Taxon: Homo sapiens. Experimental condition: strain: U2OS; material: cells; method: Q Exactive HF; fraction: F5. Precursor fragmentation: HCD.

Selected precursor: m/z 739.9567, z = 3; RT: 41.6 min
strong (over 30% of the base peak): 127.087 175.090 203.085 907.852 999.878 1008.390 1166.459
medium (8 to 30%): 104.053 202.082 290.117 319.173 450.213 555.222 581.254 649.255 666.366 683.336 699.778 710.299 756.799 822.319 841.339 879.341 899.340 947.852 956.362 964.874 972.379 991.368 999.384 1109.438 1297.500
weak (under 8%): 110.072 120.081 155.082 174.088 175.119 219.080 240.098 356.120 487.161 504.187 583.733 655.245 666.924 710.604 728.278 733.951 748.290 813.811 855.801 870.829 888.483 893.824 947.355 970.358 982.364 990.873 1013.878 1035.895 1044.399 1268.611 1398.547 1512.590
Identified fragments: y1 +R = 175.12; y3 +GS = 319.17; y4 +M = 450.21; y5 +M = 581.25; y6 +E = 710.30; y7 +M = 841.34; y8 +M = 972.38; y9++ +H = 555.22; y10 +G = 1166.46; y10++ = 583.73; y11 +M = 1297.50; y11++ = 649.26; y12 +T = 1398.55; y12++ = 699.78; y13 +N = 1512.59; y13++ = 756.80; y14++ +M = 822.32; y15++ +N = 879.34; y16++ +G = 907.85; y17++ +N = 964.87; y18++ +S = 1008.39; b2 +AM = 203.09; b3 +S = 290.12; y13-NH3++ = 748.29; y14-NH3++ = 813.81; y15-NH3++ = 870.83; y16-NH3++ = 899.34; y17-NH3++ = 956.36; y18-H2O++ = 999.38; y18-NH3++ = 999.88; a2 = 175.09; p-H2O+++ = 733.95; int. SN-CO = 174.09; int. SN = 202.08; int. MS = 219.08; immonium M = 104.05; immonium H = 110.07
Peptide call: AMSNGNMNTMGHMMEMMGSR
Probability correct: 0.99
Mods: none | Chemical formula: C83H140N28O29S7 | Precursor mass error: +4.4 ppm | Share of listed intensity explained: 75% | Backbone bonds with an ion: 17 of 19 | Source protein: Cyclic AMP-responsive element-binding protein 5 (CREB5, Q02930) | Location: 246-265 | Protein's organism: Homo sapiens | Neutral mass: 2216.848 Da | Order taken from the database: A1-M2, G18-S19